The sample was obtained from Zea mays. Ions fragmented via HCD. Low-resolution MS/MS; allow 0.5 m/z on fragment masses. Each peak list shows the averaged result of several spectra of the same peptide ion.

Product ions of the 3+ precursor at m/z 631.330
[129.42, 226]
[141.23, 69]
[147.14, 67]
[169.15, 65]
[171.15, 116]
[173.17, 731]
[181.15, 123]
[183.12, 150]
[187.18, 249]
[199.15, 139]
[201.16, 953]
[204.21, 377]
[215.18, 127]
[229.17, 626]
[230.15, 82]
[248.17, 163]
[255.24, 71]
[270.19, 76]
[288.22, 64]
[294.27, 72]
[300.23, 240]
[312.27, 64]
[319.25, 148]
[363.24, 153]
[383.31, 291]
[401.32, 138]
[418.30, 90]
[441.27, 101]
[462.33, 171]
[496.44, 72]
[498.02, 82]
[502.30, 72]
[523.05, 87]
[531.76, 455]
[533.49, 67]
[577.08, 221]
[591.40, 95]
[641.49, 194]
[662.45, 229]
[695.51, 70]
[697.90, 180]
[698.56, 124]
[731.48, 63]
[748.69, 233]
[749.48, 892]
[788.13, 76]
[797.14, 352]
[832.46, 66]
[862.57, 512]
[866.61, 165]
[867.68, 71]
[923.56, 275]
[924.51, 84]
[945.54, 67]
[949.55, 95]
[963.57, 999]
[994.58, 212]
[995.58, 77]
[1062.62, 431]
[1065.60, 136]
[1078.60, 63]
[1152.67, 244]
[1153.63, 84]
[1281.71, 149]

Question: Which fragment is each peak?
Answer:
147.14: y1+
187.18: y2-NH3+
199.15: b4++
201.16: a2+
204.21: y2+
229.17: b2+
300.23: b3+
319.25: y3+
401.32: y4-NH3+
418.30: y4+
462.33: y9++
498.02: y10++
531.76: y16+++
533.49: y11++
577.08: y12++
641.49: y13++
697.90: y14++
748.69: y15++
797.14: y16++
832.46: y17++
866.61: y8+
867.68: y8+ 13C
923.56: y9+
924.51: y9+ 13C
994.58: y10+
995.58: y10+ 13C
1065.60: y11+
1152.67: y12+
1153.63: y12+ 13C
1281.71: y13+

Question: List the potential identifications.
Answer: IDAPTLESAAGPHTIVDGK
Confidence in the match: confident, 99%
Competing matches: none found

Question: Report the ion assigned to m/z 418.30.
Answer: The peak at m/z 418.30 is assigned to y4+, which represents the last 4 residues (VDGK), charge 1+.

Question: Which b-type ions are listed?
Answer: b2, b3 and b4.

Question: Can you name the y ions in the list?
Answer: y1, y2, y3, y4, y8, y9, y10, y11, y12, y13, y14, y15, y16 and y17.